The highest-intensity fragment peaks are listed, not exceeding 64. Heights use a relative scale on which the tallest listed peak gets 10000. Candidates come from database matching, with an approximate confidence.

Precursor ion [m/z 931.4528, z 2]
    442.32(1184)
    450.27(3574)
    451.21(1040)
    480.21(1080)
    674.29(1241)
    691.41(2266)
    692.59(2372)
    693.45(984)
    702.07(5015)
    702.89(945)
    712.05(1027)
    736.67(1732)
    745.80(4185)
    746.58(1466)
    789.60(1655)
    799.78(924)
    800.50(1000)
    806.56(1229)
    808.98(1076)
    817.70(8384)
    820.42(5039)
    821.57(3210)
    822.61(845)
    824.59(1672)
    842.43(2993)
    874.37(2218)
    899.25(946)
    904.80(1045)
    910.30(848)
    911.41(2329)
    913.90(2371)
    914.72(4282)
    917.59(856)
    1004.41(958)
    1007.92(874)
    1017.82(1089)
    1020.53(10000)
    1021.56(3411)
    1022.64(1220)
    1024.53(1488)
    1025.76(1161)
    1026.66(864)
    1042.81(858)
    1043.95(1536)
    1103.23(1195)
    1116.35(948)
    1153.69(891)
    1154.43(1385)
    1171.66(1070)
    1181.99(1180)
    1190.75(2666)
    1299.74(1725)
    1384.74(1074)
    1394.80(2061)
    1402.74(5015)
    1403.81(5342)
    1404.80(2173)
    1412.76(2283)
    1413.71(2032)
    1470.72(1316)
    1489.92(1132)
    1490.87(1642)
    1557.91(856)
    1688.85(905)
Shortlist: {"DIGSSPDGLSIEQIGSMR": "99%"}
Calculated monoisotopic mass: 1860.8887 Da; Error: +1.2 ppm; Bond coverage: 9 of 17; Stretches of unproven order: D1-I2, G3-S4, P6-D7, G8-L9, S10-I11, G15-R18
Fragment assignments:
* 442.32 = b5-18
* 450.27 = y4
* 451.21 = y4 iso1
* 691.41 = y6
* 702.07 = y13^2
* 745.80 = y14^2
* 817.70 = y16^2
* 820.42 = y7
* 821.57 = y7 iso1
* 842.43 = b9
* 911.41 = b10-18
* 1020.53 = y9
* 1021.56 = y9 iso1
* 1024.53 = b11-18
* 1153.69 = b12-18
* 1171.66 = b12
* 1190.75 = y11
* 1299.74 = b13
* 1384.74 = y13-18 or a14
* 1394.80 = b14-18
* 1402.74 = y13
* 1403.81 = y13 iso1
* 1412.76 = b14
* 1413.71 = b14 iso1
* 1489.92 = y14

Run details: The sample was sourced from Clostridioides difficile 050-P50-2011. Conditions of this sample: material: cells (cytoplasmic proteome); genotype: wild type; treatment: low iron; dose: 0.2 µM iron; time: exponential growth phase; medium: Clostridium difficile minimal medium (CDMM). Digestion protease: trypsin. How were the spectra acquired? On LTQ Orbitrap Elite, using CID. Fragments were measured at unit resolution, so match them within 0.5 m/z.